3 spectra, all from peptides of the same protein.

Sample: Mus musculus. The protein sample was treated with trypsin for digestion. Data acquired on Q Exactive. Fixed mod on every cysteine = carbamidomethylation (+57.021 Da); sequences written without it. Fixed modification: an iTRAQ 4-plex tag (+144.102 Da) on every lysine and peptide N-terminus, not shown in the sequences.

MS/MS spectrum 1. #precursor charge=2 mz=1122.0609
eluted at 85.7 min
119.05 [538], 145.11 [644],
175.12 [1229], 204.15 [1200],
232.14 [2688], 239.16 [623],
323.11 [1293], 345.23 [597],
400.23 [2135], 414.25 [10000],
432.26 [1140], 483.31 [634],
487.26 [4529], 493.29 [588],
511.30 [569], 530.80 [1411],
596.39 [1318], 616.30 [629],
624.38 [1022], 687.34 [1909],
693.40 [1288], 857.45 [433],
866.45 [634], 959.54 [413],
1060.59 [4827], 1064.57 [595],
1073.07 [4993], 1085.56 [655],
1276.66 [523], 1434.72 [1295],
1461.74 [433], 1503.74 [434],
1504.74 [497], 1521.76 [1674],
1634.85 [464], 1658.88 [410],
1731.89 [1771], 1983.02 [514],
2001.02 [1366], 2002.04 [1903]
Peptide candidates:
1. SLS[+79.9663]PLSGTTDTKAESPAGR (prob. 99%)
Fragment assignments:
- 145.11: cleaved tag
- 175.12: y1
- 204.15: a1
- 232.14: b1
- 345.23: b2
- 400.23: y4
- 414.25: b3-H3PO4
- 487.26: y5
- 511.30: b4-H3PO4
- 530.80: y9(2+)
- 616.30: y6
- 624.38: b5-H3PO4
- 687.34: y7
- 857.45: y16-H2O(2+)
- 866.45: y16(2+)
- 959.54: y8
- 1060.59: y9
- 1073.07: p-H3PO4(2+)
- 1085.56: b10-H3PO4
- 1276.66: y11
- 1434.72: y13
- 1503.74: y14-H2O
- 1504.74: y14-NH3
- 1521.76: y14
- 1634.85: y15
- 1658.88: b14-H3PO4
- 1731.89: y16

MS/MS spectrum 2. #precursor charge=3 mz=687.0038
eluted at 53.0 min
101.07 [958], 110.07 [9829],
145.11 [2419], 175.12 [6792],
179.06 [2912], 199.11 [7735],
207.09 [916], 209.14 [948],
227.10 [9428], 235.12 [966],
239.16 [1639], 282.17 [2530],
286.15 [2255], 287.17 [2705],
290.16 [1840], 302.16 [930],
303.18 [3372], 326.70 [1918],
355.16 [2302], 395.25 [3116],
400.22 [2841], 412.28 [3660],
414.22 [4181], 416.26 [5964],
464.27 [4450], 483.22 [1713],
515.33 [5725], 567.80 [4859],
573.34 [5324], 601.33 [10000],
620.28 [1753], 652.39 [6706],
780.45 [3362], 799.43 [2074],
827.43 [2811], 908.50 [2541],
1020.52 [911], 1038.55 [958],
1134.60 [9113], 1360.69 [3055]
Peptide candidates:
1. HLS[+79.9663]HPEPEQQHVIQR (prob. 99%)
Fragment assignments:
- 101.07: imm. Q
- 110.07: imm. H
- 145.11: cleaved tag
- 175.12: y1
- 199.11: int. PE-CO
- 227.10: int. PE
- 235.12: int. HP
- 282.17: b1
- 286.15: y2-NH3
- 303.18: y2
- 326.70: y5(2+)
- 355.16: int. PEQ
- 395.25: b2
- 414.22: b6-H3PO4(2+)
- 416.26: y3
- 464.27: b3-H3PO4
- 483.22: int. PEQQ
- 515.33: y4
- 567.80: y9(2+)
- 601.33: b4-H3PO4
- 620.28: int. PEQQH
- 652.39: y5
- 780.45: y6
- 827.43: b6-H3PO4
- 908.50: y7
- 1020.52: y8-NH3
- 1134.60: y9
- 1360.69: y11

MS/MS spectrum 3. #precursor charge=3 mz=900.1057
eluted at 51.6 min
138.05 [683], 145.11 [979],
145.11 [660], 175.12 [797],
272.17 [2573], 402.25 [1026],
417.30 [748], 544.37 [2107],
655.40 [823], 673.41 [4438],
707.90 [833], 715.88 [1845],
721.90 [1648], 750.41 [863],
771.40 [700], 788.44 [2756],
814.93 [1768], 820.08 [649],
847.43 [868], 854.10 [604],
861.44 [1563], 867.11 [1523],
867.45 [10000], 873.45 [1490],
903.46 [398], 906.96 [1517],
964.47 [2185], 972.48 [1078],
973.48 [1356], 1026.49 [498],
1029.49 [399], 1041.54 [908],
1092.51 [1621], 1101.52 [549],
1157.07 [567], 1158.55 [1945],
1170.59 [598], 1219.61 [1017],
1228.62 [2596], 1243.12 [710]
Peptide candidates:
1. KSSSFSEEKGES[+79.9663]DDEKPR (prob. 99%)
Fragment assignments:
- 145.11: cleaved tag
- 175.12: y1
- 272.17: y2
- 402.25: int. EK
- 417.30: b1
- 544.37: y3
- 655.40: y4-H2O
- 673.41: y4
- 715.88: y10-H3PO4(2+)
- 721.90: b9(2+)
- 750.41: b10(2+)
- 788.44: y5
- 814.93: b11(2+)
- 867.45: p-H3PO4(3+)
- 903.46: y6
- 906.96: b13-H3PO4(2+)
- 964.47: b14-H3PO4(2+)
- 972.48: y7-H3PO4
- 1041.54: b7
- 1092.51: y17-H3PO4(2+)
- 1101.52: y8-H3PO4
- 1158.55: y9-H3PO4
- 1170.59: b8

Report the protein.
Apoptotic chromatin condensation inducer in the nucleus (Acin1, Q9JIX8).

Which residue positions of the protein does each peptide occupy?
KSSSFSEEKGESDDEKPR (205-222), SLSPLSGTTDTKAESPAGR (477-495), HLSHPEPEQQHVIQR (708-722).

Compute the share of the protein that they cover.
covered=52; length=1338 residues; coverage=4%